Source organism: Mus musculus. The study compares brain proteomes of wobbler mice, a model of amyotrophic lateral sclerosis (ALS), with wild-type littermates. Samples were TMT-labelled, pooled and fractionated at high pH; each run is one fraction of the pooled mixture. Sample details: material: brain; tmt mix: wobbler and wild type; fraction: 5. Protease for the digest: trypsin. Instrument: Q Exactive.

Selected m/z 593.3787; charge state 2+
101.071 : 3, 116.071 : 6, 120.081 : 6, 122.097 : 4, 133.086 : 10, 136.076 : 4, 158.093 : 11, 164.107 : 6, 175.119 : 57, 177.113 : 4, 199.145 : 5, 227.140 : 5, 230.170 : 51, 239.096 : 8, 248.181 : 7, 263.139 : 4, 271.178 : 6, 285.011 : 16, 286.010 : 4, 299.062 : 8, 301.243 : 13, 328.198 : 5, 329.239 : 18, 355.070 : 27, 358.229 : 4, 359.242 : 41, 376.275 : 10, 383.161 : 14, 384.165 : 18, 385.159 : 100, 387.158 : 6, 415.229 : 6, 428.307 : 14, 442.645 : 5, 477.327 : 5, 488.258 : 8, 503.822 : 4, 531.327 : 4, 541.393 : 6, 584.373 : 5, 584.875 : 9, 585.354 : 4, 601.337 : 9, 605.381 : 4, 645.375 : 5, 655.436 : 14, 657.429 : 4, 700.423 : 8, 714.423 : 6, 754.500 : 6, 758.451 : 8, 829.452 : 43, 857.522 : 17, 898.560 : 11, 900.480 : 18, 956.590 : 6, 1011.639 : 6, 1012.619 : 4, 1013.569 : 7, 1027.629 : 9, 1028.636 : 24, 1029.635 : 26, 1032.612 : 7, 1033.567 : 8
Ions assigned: 175.12 (y1 +R); 531.33 (y5); 645.38 (y6 +N); 758.45 (y7 +I); 857.52 (y8 +V); 329.24 (b1 +(+229.16)-V); 428.31 (b2 +V); 541.39 (b3 +I); 655.44 (b4 +N); 754.50 (b5 +V); 898.56 (b7 +SG); 1011.64 (b8 +L); 158.09 (y1-NH3); 271.18 (y2-NH3); 328.20 (y3-NH3); 415.23 (y4-NH3); 301.24 (a1); 584.37 (prec-H2O^2); 584.88 (prec-NH3^2); 230.17 (tag ion)
Candidate: (+229.16)-VVINVSGLR
Confidence: 0.99
Alternative assignments: none found
Modifications: a TMT 6/10/11-plex tag on the N-terminus
Calculated monoisotopic mass: 1184.7444 Da
Precursor error: -1.3 ppm
Share of listed intensity explained: 34%
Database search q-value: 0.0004
Source protein: Potassium voltage-gated channel subfamily A member 4 (Kcna4, Q61423)
Location: 179-187